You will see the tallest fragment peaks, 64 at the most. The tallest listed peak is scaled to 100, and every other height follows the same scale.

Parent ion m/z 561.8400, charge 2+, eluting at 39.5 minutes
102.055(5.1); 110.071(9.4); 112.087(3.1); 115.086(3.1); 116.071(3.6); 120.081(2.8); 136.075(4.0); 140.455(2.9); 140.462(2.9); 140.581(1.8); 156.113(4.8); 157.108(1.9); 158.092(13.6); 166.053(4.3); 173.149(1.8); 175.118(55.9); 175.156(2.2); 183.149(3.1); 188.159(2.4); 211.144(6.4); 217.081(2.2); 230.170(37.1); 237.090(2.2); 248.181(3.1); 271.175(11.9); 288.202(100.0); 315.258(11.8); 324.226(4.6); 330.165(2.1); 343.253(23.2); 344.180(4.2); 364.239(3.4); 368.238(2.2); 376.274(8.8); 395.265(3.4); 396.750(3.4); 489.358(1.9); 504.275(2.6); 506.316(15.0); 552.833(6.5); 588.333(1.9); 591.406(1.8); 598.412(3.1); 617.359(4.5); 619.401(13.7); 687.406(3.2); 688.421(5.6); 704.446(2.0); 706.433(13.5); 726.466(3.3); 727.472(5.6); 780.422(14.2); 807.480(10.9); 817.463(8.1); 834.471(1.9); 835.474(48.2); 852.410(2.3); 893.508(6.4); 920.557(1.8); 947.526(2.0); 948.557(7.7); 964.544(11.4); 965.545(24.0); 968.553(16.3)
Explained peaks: y1+ (175.118) | y2+ (288.202) | y4+ (504.275) | y5+ (617.359) | y6+ (780.422) | b1+ (343.253) | b2+ (506.316) | b3+ (619.401) | b4+ (706.433) | b5+ (835.474) | b6+ (948.557) | y1-H2O+ (157.108) | y1-NH3+ (158.092) | y2-NH3+ (271.175) | b4-H2O+ (688.421) | b5-H2O+ (817.463) | a1+ (315.258) | a3+ (591.406) | a5+ (807.480) | a6+ (920.557) | parent-H2O++ (552.833) | int SE (217.081) | int LSE (330.165) | immonium E (102.055) | immonium R-NH3 (112.087) | immonium Y (136.075) | cleaved tag (230.170)
Peptide candidates:
1. (tmt)-LYLSELR (0.99)
Mods: a TMT 6/10/11-plex tag on the N-terminus; Chemical formula: C49[13C]4H88N11[15N]O14; Share of listed intensity explained: 71%; Backbone bonds with an ion: 6 of 6; Protein match: ABC transporter substrate-binding protein (DQK91_02325, A0A6P1ZQC5); Location: 167-173; Order taken from the database: none

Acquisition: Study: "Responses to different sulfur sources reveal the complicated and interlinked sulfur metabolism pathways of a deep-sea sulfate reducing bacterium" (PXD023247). The sample derives from Oceanidesulfovibrio marinus. The sample: run type: fraction series; strain: CS1; material: cells. The protease used was trypsin. Mass spectrometer: Q Exactive Plus. Fragmentation method: HCD.